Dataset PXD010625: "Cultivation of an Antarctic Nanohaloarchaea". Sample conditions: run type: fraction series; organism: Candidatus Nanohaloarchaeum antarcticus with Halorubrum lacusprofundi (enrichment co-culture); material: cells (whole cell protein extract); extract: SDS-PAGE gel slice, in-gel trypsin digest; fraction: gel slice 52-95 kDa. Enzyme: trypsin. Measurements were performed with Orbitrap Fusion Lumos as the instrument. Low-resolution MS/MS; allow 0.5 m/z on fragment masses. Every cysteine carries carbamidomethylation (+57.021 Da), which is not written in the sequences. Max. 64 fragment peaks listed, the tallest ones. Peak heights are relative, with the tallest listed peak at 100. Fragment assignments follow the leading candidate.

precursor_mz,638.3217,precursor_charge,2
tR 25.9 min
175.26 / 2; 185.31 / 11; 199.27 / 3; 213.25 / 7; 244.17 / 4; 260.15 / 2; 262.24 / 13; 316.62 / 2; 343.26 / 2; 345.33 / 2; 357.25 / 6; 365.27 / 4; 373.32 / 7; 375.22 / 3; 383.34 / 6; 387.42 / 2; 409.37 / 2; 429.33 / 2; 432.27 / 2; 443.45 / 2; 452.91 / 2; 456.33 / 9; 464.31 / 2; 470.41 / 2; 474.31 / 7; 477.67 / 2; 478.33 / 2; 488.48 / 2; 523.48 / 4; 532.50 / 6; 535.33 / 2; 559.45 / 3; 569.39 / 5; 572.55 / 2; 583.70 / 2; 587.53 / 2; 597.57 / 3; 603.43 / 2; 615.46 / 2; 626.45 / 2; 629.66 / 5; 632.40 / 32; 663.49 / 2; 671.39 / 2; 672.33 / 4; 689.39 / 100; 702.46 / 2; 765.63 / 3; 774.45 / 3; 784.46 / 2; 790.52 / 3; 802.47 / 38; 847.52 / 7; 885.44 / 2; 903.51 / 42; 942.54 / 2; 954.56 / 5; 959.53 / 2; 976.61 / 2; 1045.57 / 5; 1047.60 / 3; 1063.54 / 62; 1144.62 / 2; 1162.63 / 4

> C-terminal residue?
Arginine [R].

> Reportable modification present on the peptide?
No.

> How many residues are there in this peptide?
Its length is 12 residues.

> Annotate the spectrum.
175.26  y1
262.24  y2
464.31  y4
535.33  y5
632.40  y6
689.39  y7
802.47  y8
903.51  y9
1063.54  y10
532.50  y10^2
1162.63  y11
213.25  b2
373.32  b3
474.31  b4
587.53  b5
244.17  y2-H2O
671.39  y7-H2O
672.33  y7-NH3
885.44  y9-H2O
1045.57  y10-H2O
1144.62  y11-H2O
456.33  b4-H2O
569.39  b5-H2O
626.45  b6-H2O
185.31  a2
559.45  a5

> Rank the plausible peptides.
IVCTIGPASDSR
Probability correct: 0.99